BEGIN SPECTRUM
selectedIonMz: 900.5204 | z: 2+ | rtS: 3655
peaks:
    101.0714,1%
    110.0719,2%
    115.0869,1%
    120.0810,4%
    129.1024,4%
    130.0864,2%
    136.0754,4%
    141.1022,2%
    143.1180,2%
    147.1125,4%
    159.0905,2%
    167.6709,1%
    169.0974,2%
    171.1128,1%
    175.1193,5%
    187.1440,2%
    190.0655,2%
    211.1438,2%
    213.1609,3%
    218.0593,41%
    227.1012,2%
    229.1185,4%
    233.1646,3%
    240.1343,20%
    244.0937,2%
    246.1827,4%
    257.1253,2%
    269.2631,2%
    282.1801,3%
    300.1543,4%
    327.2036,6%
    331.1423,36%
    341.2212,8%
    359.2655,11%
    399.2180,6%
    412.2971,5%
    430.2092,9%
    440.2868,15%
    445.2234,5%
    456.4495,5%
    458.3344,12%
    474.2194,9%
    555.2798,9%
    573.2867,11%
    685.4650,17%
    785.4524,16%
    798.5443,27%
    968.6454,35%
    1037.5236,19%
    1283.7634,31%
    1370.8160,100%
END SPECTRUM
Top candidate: GC(cam)IVSSDLAVLNLVIVK
Confidence: very high
Mods: carbamidomethylation on C2; Chemical formula: C80H142N20O24S; Calculated monoisotopic mass: 1799.0227 Da; Bond coverage: 10 of 16; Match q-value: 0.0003; Protein: 40S ribosomal protein S6 (PPAR00522_LOCUS1364, A0A7S0UK36); Measured neutral mass: 1799.026 Da
Assigned peaks: y1 +K = 147.1125; y2 +V = 246.1827; y3 +I = 359.2655; y4 +V = 458.3344; y6 +NL = 685.4650; y7 +L = 798.5443; y9 +AV = 968.6454; y13 = 1370.8160; b2 +GC(cam) = 218.0593; b3 +I = 331.1423; b4 +V = 430.2092; y1-18 = 129.1024; y1-17 = 130.0864; a2 = 190.0655; int. AV-28 = 143.1180; int. AV = 171.1128; int. IV = 213.1609; int. DL = 229.1185; int. DLA = 300.1543; int. VLN = 327.2036; int. VLNL = 440.2868

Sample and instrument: The specimen is from Polytomella sp. SAG 198.80. Conditions of this sample: strain: SAG 198.80; material: cells; medium: HBP medium with butyrate (1 gC/L); time: exponential growth phase. Proteins were cut into peptides with trypsin. MS/MS acquired on Q Exactive HF.